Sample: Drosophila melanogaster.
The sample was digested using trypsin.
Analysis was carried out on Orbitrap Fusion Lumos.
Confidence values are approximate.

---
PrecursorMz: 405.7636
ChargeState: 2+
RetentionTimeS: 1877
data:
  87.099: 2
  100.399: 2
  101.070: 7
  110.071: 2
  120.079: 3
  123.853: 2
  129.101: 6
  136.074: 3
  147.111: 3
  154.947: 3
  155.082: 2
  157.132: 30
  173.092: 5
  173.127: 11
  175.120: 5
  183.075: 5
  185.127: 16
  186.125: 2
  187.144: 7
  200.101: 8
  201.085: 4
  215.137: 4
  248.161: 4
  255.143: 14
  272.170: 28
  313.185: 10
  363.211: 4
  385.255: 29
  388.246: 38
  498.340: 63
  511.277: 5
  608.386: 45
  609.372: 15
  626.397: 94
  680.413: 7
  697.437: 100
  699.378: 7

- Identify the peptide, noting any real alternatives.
  IAQILPR
How sure: 0.99

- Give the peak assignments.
  101.070: Q immonium
157.132: a2
175.120: y1
185.127: b2
200.101: int(AQ)
255.143: y2-NH3
272.170: y2
313.185: b3
385.255: y3
498.340: y4
609.372: y5-NH3
626.397: y5
680.413: y6-NH3
697.437: y6

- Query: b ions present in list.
  b2 and b3.

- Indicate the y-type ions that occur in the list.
  y1, y2, y3, y4, y5 and y6.